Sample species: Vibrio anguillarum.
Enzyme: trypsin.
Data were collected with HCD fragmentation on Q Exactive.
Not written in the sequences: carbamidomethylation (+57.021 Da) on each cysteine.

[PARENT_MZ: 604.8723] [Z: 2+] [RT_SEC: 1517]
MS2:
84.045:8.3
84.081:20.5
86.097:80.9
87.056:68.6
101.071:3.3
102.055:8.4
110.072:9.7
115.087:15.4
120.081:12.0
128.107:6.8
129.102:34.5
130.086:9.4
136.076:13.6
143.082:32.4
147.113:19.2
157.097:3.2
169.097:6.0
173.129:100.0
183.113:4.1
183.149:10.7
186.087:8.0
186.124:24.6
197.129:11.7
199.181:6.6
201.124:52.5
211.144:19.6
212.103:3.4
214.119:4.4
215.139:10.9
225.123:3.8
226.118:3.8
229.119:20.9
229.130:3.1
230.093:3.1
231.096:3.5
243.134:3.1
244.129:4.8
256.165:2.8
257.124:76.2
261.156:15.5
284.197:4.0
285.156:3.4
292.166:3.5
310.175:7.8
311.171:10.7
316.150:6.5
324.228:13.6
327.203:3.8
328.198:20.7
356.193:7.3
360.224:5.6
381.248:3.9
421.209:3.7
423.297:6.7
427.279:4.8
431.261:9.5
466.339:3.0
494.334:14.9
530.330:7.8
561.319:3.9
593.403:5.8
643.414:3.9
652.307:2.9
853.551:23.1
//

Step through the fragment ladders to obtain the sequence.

The uncharged mass of the precursor at m/z 604.8723 (2+) is 1207.730 Da.

Beginning at water plus a proton (19.018), read the y ions from the C-terminus:
y1 147.113: +128.095 = K
y2 261.156: +114.043 = N
y3 360.224: +99.068 = V
y4 431.261: +71.037 = A
y5 530.330: +99.069 = V
y6 643.414: +113.084 = L/I
y8 853.551: +210.137 = a gap that may be L/I + P (this step gives no order)
How far from the last y ion to MH+? 355.19 = a gap, left open

For the b series, read from the N-terminus and start from a proton (1.007):
b2 143.082: +142.075 = tentatively A + A
b3 257.124: +114.042 = N
b4 356.193: +99.069 = V

Sequence with mass gaps: <gap 142.075>NV<gap 210.137>LVAVNK. L stands for leucine or isoleucine, which have the same mass.

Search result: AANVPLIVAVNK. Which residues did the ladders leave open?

AA weighs 142.074, for the gap of 142.075.
PL weighs 210.137, for the gap of 210.137.
Its calculated mass is 1207.729 Da, and the precursor gives 1207.730.

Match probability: 99%
Peak assignments: imm(L/I) = 86.097 | b3 = 257.124 | imm(N) = 87.056 | y1-18 = 129.102 | b2 = 143.082 | y8 = 853.551 | a4 = 328.198 | imm(K-17) = 84.081 | y1 = 147.113 | y2 = 261.156 | a2 = 115.087 | int. PLIVA = 494.334 | int. PLI = 324.228 | int. NVP = 311.171 | y4 = 431.261 | y1-17 = 130.086 | y5 = 530.330 | b4 = 356.193 | int. VPLI = 423.297 | int. PLIVAV = 593.403 | y3 = 360.224 | y2-17 = 244.129 | y8^2 = 427.279 | int. IVA = 284.197 | y6 = 643.414 | int. ANV = 285.156 | a3 = 229.130